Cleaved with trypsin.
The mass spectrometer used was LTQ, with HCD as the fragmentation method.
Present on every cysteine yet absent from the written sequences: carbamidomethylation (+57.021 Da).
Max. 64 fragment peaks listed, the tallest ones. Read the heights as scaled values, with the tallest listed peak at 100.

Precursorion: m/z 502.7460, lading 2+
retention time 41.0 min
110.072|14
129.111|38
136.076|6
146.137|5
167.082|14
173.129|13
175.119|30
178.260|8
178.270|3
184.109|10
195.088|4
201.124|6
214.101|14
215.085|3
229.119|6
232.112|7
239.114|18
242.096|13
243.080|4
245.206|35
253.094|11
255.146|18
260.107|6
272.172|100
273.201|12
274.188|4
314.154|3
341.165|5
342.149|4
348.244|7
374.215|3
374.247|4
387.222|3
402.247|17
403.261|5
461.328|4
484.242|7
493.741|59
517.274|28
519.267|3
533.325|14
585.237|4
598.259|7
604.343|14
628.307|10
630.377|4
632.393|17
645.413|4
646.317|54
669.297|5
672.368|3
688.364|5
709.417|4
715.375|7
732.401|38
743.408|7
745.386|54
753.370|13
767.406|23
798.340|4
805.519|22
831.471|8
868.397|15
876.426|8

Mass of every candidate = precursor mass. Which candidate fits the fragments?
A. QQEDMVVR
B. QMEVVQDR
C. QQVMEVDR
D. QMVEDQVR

D, that is, QMVEDQVR. Tally of matched b and y ions: 3 for A, 5 for B, 2 for C and 8 for D.

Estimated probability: 0.99
Interpreted peaks: 175.12 -> y1, 232.11 -> a2, 242.10 -> b2-H2O, 243.08 -> b2-NH3, 260.11 -> b2, 274.19 -> y2, 341.17 -> b3-H2O, 342.15 -> b3-NH3, 402.25 -> y3, 493.74 -> precursor-H2O++, 517.27 -> y4, 585.24 -> b5-H2O, 628.31 -> y5-H2O, 646.32 -> y5, 745.39 -> y6, 876.43 -> y7